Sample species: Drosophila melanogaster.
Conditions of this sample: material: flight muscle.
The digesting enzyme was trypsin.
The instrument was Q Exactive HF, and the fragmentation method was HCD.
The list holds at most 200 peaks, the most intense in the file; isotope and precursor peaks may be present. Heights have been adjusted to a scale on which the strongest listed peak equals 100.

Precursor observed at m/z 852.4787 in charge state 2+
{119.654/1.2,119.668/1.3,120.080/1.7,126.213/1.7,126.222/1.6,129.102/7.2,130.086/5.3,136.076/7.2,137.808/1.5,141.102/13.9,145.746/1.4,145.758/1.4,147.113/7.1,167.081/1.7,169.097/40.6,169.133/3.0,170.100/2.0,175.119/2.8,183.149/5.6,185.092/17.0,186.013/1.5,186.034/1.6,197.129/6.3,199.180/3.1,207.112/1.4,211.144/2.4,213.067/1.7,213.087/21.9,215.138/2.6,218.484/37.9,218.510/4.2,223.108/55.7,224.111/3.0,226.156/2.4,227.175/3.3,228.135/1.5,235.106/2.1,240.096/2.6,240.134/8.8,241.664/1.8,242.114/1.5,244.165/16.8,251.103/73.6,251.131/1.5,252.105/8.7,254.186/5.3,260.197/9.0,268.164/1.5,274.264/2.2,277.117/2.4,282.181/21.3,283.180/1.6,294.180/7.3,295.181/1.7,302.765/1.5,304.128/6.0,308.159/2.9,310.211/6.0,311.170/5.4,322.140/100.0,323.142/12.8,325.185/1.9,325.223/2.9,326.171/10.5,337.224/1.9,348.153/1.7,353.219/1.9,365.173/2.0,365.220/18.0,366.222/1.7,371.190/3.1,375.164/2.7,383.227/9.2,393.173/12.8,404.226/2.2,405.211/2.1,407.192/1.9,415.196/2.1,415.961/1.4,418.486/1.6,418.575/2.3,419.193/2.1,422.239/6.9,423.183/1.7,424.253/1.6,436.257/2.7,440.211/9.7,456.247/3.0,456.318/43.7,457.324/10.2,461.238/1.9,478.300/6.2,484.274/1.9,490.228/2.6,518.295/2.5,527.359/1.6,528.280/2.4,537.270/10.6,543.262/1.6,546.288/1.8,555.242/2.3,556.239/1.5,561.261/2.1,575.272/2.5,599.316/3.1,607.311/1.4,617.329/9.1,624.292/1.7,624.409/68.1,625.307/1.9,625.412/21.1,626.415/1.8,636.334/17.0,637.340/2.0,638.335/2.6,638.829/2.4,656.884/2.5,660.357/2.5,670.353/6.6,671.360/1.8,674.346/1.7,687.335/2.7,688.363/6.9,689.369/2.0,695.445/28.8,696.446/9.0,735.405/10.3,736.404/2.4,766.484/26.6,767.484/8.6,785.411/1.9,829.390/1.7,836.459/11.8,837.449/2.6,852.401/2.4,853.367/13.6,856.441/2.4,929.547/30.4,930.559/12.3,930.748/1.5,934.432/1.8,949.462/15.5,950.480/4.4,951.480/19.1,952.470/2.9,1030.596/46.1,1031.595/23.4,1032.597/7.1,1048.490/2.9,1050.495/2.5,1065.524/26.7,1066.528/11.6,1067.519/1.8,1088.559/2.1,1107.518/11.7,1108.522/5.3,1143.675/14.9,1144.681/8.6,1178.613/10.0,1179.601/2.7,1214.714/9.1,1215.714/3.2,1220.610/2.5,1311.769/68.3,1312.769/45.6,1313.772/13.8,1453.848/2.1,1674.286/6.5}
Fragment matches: [(129.102, "y1-H2O"), (130.086, "y1-NH3"), (136.076, "Y immonium"), (141.102, "internal AP-CO"), (147.113, "y1"), (169.097, "internal AP"), (169.133, "internal PV-CO"), (170.100, "internal AP isotope"), (197.129, "internal PV"), (207.112, "internal YA-CO"), (215.138, "internal IT"), (223.108, "a2"), (224.111, "a2 isotope"), (235.106, "internal YA"), (240.134, "internal AAP"), (251.103, "b2"), (252.105, "b2 isotope"), (260.197, "y2"), (268.164, "internal APV"), (282.181, "internal PAI"), (304.128, "b3-H2O"), (310.211, "internal PVI"), (311.170, "internal AAPA"), (322.140, "b3"), (323.142, "b3 isotope"), (353.219, "internal APAI"), (365.220, "internal PAPV"), (366.222, "internal PAPV isotope"), (375.164, "b4-H2O"), (383.227, "internal PAIT"), (393.173, "b4"), (407.192, "internal TYAA"), (456.318, "y4"), (457.324, "y4 isotope"), (478.300, "internal PAPVI"), (490.228, "b5"), (527.359, "y5"), (546.288, "internal PAITY"), (561.261, "b6"), (617.329, "internal PAITYA"), (624.409, "y6"), (625.412, "y6 isotope"), (626.415, "y6 2nd isotope"), (674.346, "b7"), (695.445, "y7"), (696.446, "y7 isotope"), (766.484, "y8"), (767.484, "y8 isotope"), (929.547, "y9"), (1030.596, "y10"), (1031.595, "y10 isotope"), (1032.597, "y10 2nd isotope"), (1143.675, "y11"), (1144.681, "y11 isotope"), (1214.714, "y12"), (1215.714, "y12 isotope"), (1311.769, "y13"), (1312.769, "y13 isotope"), (1313.772, "y13 2nd isotope"), (1453.848, "y15")]
Potential peptides: {"SYAAPAITYAAPAPVIK": "90%"}
Modifications: none
Formula: C81H126N18O22
Intensity explained: 66%
Backbone bonds with an ion: 14 of 16
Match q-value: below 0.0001
Protein: Cuticle protein 16.5-like (CG13504, Q9W287)
Protein positions: 71-87
Species: Drosophila melanogaster
Measured neutral mass: 1702.943 Da